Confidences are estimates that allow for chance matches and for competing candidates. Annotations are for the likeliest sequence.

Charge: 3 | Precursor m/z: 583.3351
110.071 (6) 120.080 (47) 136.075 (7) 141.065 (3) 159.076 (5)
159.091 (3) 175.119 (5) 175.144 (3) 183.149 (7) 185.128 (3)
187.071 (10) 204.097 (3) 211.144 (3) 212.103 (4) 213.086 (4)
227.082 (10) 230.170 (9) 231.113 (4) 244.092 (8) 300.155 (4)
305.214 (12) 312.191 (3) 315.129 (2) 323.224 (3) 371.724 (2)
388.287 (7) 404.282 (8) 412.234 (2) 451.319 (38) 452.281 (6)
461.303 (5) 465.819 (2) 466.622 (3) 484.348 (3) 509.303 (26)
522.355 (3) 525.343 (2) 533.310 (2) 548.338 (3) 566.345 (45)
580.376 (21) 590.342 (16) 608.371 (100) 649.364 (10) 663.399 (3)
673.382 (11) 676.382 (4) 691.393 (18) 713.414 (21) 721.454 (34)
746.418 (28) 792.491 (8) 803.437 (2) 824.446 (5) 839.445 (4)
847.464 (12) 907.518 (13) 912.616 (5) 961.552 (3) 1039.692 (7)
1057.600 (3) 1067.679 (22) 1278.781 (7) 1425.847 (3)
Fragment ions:
451.32 → y1 +K(tmtpro)
566.35 → y2 +D
713.41 → y3 +F
452.28 → b1 +(tmtpro)-F
509.30 → b2 +G
608.37 → b3 +V
721.45 → b4 +I
907.52 → b6 +GE
548.34 → y2-18
824.45 → y4-17
412.23 → y4-18^2+
580.38 → a3
159.08 → internal-GE-28
187.07 → internal-GE
300.16 → internal-IGE
315.13 → internal-GEQ
120.08 → imm(F)
305.21 → intact tag
Peptide: (tmtpro)-FGVIGEQFDK(tmtpro)
Confidence in the match: 0.99
Other possibilities: none
Modified residues: a TMTpro tag on the N-terminus and a TMTpro tag on K10
Observed mass: 1746.983 Da
Residues the ladder does not order: G5-E6

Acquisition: Proteins were proteolysed with trypsin. Instrument: Orbitrap Exploris 480. Peaks come from MaxQuant's processed lists, in which most multiply charged fragments are given as 1+.